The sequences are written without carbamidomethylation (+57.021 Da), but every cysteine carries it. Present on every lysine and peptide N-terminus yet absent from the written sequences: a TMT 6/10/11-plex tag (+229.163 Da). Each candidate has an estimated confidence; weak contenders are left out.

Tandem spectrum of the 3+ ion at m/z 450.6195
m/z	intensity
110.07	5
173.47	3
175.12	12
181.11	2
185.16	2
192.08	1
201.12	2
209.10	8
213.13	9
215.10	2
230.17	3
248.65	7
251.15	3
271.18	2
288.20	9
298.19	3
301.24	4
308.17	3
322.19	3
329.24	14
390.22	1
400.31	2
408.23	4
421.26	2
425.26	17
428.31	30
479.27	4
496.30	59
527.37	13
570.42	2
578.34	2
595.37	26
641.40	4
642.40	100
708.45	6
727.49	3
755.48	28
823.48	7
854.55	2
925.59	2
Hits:
- VVVDLVAHLR (99%)
Precursor error: -2.0 ppm
Intensity explained: 96%
Bond coverage: 9 of 9
Source protein: Uncharacterized protein (CTHT_0039860, G0S8P4)
Position in protein: 137-146
Observed mass: 1348.837 Da
Residues the ladder does not order: none
Fragment assignments:
mz,ion
642.40,b4
496.30,y4
428.31,b2
755.48,b5
595.37,y5
425.26,y3
329.24,b1
527.37,b3
175.12,y1
213.13,y3^2
288.20,y2
209.10,int AH
823.48,y7
248.65,y4^2
708.45,y6
110.07,immonium H
479.27,y4-17
408.23,y3-17
301.24,a1
230.17,whole tag
727.49,a5
308.17,int VAH
322.19,int AHL
298.19,y5^2
251.15,int HL
854.55,b6
400.31,a2
578.34,y5-17
271.18,y2-17
215.10,int VD
181.11,int AH-28
925.59,b7
421.26,int LVAH

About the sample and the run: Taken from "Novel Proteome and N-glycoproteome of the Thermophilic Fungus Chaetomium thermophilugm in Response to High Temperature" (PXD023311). The sample was prepared from Thermochaetoides thermophila. Experimental condition: strain: CGMCC 3.17990; material: mycelium; medium: CCM medium; time: 3 days growth; temperature: 30, 50 and 55 °C mixed in one TMT set; fraction: 9. Proteins were proteolysed with trypsin. The spectra come from Q Exactive Plus, and fragmentation was by HCD.